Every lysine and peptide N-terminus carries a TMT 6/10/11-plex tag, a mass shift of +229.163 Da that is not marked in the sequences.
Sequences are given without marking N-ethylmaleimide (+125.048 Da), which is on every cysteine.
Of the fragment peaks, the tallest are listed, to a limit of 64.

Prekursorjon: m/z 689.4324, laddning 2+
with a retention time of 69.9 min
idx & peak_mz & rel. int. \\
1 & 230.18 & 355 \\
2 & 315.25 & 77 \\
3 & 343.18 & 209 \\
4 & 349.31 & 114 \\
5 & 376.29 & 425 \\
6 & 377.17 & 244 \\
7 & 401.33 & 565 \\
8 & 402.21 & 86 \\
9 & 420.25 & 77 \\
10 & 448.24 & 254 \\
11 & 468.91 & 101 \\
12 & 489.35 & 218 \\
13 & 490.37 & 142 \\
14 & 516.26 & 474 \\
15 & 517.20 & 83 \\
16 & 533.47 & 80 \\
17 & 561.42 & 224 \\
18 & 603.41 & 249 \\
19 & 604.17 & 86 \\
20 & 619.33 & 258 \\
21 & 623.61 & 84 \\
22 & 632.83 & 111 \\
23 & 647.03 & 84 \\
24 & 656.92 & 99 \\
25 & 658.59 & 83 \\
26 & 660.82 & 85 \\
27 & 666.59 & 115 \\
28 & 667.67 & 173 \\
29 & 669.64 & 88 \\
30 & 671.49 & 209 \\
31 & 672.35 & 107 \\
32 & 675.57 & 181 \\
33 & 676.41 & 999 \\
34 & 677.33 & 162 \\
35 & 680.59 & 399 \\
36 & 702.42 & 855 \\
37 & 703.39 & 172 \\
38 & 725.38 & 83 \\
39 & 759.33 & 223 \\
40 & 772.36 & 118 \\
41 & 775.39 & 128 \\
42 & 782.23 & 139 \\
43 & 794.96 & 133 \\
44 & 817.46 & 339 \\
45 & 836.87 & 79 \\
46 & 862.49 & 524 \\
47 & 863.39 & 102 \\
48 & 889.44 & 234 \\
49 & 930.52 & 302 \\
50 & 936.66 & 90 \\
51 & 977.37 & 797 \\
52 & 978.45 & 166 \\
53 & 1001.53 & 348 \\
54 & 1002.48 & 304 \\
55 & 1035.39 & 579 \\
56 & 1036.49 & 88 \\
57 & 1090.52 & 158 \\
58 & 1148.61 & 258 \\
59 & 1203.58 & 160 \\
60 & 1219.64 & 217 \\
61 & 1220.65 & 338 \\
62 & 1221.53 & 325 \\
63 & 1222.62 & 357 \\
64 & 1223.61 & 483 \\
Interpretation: FALDVNIK (0.99)
Calculated mass: 1376.8433 Da
Error: +5.0 ppm
Bonds covered: 7 of 7
What each peak is: 349.31 a1; 376.29 y1; 377.17 b1; 420.25 a2; 448.24 b2; 489.35 y2; 533.47 a3; 561.42 b3; 603.41 y3; 676.41 b4; 677.33 b4 13C; 680.59 prec-H2O²⁺; 702.42 y4; 703.39 y4 13C; 775.39 b5; 817.46 y5; 889.44 b6; 930.52 y6; 1001.53 y7

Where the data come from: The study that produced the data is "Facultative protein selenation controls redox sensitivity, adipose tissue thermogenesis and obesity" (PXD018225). Sampled organism(s): Mus musculus. Protease used: trypsin. Mass spectrometer: LTQ Orbitrap Velos. Fragmentation method: CID. The fragment scans are low resolution (about ±0.5 m/z).